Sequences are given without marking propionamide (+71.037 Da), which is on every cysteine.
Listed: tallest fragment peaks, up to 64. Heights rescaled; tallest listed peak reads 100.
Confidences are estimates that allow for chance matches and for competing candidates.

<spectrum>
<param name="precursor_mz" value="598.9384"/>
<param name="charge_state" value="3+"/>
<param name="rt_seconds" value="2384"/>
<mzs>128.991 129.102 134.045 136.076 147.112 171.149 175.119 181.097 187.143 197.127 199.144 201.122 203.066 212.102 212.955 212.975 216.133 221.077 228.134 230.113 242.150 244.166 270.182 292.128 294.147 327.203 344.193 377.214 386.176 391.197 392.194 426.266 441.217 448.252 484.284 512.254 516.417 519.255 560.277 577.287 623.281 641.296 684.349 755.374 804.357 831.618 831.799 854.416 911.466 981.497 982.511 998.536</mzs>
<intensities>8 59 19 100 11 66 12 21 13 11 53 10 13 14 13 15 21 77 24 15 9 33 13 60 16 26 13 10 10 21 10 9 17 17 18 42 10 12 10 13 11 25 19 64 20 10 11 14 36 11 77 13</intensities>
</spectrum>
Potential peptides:
#1 YQVQTQENYEAFM(ox)K, probability 0.99
Modified residues: oxidation on M13; Formula: C79H115N19O27S; Theoretical neutral mass: 1793.7931 Da; Share of listed intensity explained: 34%; Protein match: Fatty acid-binding protein, liver (FABP1, P80425); Location: 7-20; Neutral mass: 1793.793 Da
Explained peaks:
- 129.10: y1-H2O
- 136.08: immonium Y
- 147.11: y1
- 292.13: b2
- 294.15: y2
- 377.21: y3-CH4SO
- 391.20: b3
- 441.22: y3
- 448.25: y4-CH4SO
- 512.25: y4
- 519.26: b4
- 623.28: y5-H2O
- 641.30: y5
- 804.36: y6

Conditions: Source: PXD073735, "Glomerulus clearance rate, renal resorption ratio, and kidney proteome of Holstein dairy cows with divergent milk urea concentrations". The analysed material came from Bos taurus. Conditions of this sample: strain: German Holstein; material: kidney cortex and medulla; medium: total mixed ration, 15% crude protein. The proteins were cleaved with trypsin. Analysis was carried out on Q Exactive HF.